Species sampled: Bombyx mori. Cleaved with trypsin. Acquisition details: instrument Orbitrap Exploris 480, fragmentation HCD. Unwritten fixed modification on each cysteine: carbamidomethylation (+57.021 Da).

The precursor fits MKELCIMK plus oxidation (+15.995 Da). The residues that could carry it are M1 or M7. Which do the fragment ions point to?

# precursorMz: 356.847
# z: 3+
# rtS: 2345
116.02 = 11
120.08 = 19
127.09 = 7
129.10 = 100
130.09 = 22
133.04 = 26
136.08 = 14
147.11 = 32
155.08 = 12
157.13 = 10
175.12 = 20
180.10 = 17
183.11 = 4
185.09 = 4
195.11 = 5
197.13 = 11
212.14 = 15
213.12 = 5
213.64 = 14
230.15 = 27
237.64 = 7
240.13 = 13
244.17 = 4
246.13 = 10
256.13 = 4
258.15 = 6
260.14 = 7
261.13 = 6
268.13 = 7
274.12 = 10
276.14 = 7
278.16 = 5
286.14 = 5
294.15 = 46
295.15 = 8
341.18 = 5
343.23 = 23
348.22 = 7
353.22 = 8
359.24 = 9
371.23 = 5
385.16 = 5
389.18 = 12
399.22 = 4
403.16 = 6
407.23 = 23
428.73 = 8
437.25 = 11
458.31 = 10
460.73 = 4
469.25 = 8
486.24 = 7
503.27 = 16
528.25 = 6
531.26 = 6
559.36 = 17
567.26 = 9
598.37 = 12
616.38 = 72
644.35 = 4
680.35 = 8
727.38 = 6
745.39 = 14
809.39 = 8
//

With the modification on M7 there is a fit to y2 at 294.15, b3 at 389.18 and y3 at 407.23; with it on M1 there is not. The modification is located at M7, i.e. MKELCIM(+15.99)K.

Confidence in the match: 99%
Marked peaks: 129.10 [y1-H2O], 130.09 [y1-NH3], 133.04 [immonium C(cam)], 147.11 [y1], 230.15 [y2-CH4SO], 260.14 [b2], 276.14 [y2-H2O], 294.15 [y2], 343.23 [y3-CH4SO], 353.22 [int KEL-H2O], 371.23 [int KEL], 385.16 [int ELC-H2O], 389.18 [b3], 403.16 [int ELC], 407.23 [y3], 437.25 [y7-CH4SO 2+], 460.73 [y7-NH3 2+], 469.25 [y7 2+], 503.27 [y4-CH4SO], 531.26 [int KELC], 567.26 [y4], 680.35 [y5], 745.39 [y6-CH4SO], 809.39 [y6]